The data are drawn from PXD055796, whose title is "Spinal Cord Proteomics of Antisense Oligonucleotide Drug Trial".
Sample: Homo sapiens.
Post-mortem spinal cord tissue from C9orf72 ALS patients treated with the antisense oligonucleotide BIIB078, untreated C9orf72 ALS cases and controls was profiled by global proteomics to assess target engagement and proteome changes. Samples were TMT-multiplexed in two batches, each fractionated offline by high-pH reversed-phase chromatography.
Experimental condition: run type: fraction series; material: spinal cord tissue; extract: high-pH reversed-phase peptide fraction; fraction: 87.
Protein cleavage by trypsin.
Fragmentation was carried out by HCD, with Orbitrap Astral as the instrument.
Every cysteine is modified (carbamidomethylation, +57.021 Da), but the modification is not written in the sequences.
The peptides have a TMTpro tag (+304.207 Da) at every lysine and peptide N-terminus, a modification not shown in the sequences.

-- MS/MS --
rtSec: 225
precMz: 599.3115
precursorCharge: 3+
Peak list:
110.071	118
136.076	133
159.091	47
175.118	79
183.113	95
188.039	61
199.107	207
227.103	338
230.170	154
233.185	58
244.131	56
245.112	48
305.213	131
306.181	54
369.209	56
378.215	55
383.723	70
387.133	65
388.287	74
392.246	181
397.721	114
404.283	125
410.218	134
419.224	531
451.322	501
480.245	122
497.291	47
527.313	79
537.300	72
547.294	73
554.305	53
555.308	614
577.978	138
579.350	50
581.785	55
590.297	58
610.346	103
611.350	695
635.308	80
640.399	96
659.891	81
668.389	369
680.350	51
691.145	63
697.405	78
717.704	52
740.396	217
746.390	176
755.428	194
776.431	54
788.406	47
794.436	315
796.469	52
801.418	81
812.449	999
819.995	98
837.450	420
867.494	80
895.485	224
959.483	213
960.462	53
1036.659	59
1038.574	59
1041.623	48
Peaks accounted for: 136.076 imm Y | 199.107 int. PE-CO | 227.103 int. PE | 305.213 cleaved tag | 306.181 y2++ | 387.133 int. PEC | 392.246 b1+ | 410.218 y4-H2O++ | 419.224 y4++ | 451.322 y1+ | 527.313 a2+ | 537.300 b2-H2O+ | 555.308 b2+ | 577.978 p-CH4SO+++ | 611.350 y2+ | 640.399 a3+ | 668.389 b3+ | 740.396 y3+ | 755.428 b4+ | 794.436 b5-H2O+ | 812.449 b5+ | 837.450 y4+ | 895.485 b6-CH4SO+ | 959.483 b6+
Suggested sequence: SYLSGM(ox)PECK, probability 99%
Elemental formula: C65[13C]14H128N14[15N]4O24S2
Calculated monoisotopic mass: 1794.9141 Da
Mass error: -0.8 ppm
Backbone bonds with an ion: 9 of 9
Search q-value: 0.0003
Source protein: AP-2 complex subunit mu (AP2M1, Q96CW1)
Location: 204-213
Species: Homo sapiens
Observed mass: 1794.913 Da